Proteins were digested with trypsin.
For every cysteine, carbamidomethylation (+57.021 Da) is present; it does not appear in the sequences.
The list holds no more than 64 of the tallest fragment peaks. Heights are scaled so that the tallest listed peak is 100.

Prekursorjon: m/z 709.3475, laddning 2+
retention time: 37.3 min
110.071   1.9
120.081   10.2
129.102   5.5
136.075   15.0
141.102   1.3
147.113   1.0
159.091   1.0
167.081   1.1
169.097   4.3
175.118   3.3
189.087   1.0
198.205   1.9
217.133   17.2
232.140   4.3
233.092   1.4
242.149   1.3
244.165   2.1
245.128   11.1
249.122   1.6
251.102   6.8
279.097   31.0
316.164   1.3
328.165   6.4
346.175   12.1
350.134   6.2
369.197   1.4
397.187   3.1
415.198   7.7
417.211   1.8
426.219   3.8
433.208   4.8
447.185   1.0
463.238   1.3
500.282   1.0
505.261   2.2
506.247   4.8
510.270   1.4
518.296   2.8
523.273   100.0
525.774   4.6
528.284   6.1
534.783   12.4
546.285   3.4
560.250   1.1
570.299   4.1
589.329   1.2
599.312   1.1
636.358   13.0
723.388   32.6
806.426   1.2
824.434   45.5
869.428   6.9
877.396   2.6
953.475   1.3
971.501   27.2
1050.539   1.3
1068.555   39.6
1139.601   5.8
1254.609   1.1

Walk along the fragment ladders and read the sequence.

The precursor appears at m/z 709.3475 with charge 2+; its neutral mass is 1416.680 Da.

The y ladder begins at 19.018 (water plus a proton) and is read from the C-terminus:
y1 175.118: +156.100 = R
y2 232.140: +57.022 = G
y3 369.197: +137.057 = H
y4 426.219: +57.022 = G
y5 523.273: +97.054 = P
y6 636.358: +113.085 = L/I
y7 723.388: +87.030 = S
y8 824.434: +101.046 = T
y9 971.501: +147.067 = F
y10 1068.555: +97.054 = P
y11 1139.601: +71.046 = A
y12 1254.609: +115.008 = D
What is left from the last y ion to MH+: 163.08 = Y

The b series is read from the N-terminus and starts from a proton (1.007):
b2 279.097: +278.090 = perhaps D + Y, or F + M, or M + M(+15.99) (order unknown)
b3 350.134: +71.037 = A
b4 447.185: +97.051 = P

Peptide matched to the spectrum: YDAPFTSIPGHGR, computed mass 1416.679 Da. The mass differences alone cannot distinguish L from I.

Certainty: 0.99
Peak annotations:
  110.071 imm. H
  120.081 imm. F
  136.075 imm. Y
  141.102 AP-CO internal
  169.097 AP internal
  175.118 y1
  189.087 TS internal
  217.133 PF-CO internal
  232.140 y2
  245.128 PF internal
  249.122 FT internal
  251.102 a2
  279.097 b2
  316.164 APF internal
  328.165 PFT-H2O internal
  346.175 PFT internal
  350.134 b3
  369.197 y3
  417.211 APFT internal
  426.219 y4
  433.208 PFTS internal
  447.185 b4
  506.247 y5-NH3
  523.273 y5
  525.774 y10-H2O++
  534.783 y10++
  570.299 y11++
  636.358 y6
  723.388 y7
  806.426 y8-H2O
  824.434 y8
  971.501 y9
  1050.539 y10-H2O
  1068.555 y10
  1139.601 y11
  1254.609 y12